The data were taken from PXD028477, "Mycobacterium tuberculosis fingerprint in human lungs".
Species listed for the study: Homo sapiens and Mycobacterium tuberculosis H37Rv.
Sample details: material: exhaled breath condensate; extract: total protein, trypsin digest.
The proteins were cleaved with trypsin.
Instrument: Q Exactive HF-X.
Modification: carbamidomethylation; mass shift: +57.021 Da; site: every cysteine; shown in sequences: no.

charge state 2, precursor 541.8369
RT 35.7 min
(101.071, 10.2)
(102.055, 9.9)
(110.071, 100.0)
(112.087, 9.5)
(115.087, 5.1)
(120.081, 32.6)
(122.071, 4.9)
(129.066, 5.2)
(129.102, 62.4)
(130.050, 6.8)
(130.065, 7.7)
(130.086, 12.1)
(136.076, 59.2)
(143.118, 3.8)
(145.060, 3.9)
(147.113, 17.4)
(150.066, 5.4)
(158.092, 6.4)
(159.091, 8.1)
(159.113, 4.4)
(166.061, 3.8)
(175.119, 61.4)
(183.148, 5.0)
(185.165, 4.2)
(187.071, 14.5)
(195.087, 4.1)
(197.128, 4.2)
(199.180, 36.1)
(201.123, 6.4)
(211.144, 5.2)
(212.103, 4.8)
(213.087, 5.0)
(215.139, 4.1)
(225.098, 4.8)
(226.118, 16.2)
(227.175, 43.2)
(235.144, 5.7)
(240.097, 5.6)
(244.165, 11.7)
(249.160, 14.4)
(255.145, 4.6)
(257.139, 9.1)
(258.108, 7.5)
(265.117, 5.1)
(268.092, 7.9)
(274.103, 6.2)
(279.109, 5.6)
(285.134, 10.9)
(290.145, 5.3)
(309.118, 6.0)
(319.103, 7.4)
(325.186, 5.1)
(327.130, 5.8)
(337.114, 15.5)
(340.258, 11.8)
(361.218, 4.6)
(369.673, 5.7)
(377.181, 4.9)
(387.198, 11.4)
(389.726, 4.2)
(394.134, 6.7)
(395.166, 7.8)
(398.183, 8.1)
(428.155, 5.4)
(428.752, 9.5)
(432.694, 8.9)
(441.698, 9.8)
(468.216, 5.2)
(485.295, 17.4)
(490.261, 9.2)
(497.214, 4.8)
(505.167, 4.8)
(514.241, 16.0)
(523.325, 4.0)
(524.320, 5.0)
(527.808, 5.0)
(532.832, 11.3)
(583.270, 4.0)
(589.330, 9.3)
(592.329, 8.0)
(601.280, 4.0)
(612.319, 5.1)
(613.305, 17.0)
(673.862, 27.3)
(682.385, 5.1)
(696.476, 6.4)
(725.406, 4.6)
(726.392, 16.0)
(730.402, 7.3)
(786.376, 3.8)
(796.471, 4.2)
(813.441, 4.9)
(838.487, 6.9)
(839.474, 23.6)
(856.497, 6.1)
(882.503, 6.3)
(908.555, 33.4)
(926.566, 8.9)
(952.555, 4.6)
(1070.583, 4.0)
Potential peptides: {"LLLLSRPDR": "very strong"}
Mods: none; Explained intensity: 30%; Protein match: Inter-alpha-trypsin inhibitor heavy chain H4 (ITIH4, Q3T052); Position in protein: 820-828; Measured neutral mass: 1081.659 Da; Cleavage: one end was not made by the enzyme; Residues whose order the peaks leave open: L4-R6
Fragment annotation: Imm-R-NH3 at 112.09; y1-NH3 at 158.09; y1 at 175.12; a2 at 199.18; b2 at 227.18; y2 at 290.15; b3 at 340.26; y3 at 387.20; y7++ at 428.75; y8++ at 485.30; p-H2O++ at 532.83; y5-H2O at 612.32; y5-NH3 at 613.31; b6 at 696.48; y6-H2O at 725.41; y6-NH3 at 726.39; y7-H2O at 838.49; y7-NH3 at 839.47; y7 at 856.50; b8 at 908.56; y8-NH3 at 952.56